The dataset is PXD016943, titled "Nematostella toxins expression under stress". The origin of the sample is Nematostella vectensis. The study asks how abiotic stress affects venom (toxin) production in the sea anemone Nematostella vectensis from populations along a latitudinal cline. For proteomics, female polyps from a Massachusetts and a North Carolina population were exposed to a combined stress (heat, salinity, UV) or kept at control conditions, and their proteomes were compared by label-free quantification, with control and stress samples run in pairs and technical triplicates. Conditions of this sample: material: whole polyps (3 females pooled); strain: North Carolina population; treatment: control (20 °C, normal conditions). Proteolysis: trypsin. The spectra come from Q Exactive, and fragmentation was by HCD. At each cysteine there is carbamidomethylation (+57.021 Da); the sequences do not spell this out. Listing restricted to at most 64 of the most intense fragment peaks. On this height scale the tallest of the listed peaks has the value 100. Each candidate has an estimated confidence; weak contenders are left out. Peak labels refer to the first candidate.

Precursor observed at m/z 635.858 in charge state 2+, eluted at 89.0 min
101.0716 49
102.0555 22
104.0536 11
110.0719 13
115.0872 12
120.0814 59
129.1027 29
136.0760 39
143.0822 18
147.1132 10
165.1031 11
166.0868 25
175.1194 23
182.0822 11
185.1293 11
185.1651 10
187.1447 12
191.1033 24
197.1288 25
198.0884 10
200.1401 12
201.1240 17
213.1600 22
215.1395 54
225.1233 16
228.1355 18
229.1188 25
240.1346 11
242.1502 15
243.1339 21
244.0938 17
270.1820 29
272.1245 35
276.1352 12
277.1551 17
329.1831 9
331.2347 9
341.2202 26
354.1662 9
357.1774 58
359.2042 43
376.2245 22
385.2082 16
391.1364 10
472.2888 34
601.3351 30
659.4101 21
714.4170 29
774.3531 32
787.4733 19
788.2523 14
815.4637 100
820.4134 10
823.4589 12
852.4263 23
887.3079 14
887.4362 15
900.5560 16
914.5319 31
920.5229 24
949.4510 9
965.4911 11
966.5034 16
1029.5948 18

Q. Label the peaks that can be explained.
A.
m/z 175.1194: y1
m/z 359.2042: y3
m/z 472.2888: y4
m/z 601.3351: y5
m/z 714.4170: y6
m/z 815.4637: y7
m/z 914.5319: y8
m/z 229.1188: b2
m/z 357.1774: b3
m/z 201.1240: a2
m/z 329.1831: a3
m/z 101.0716: imm Q
m/z 102.0555: imm E

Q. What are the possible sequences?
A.
1) LDQVTLEIPSR, firm, 99%

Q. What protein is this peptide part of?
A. PLAT domain-containing protein (NEMVEDRAFT_v1g110002, A7S9K1), residues 87 to 97.

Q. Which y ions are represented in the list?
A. y1, y3, y4, y5, y6, y7 and y8.

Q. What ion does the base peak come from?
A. The peak at m/z 815.4637 comes from y7, that is, the last 7 residues (TLEIPSR), charge 1+.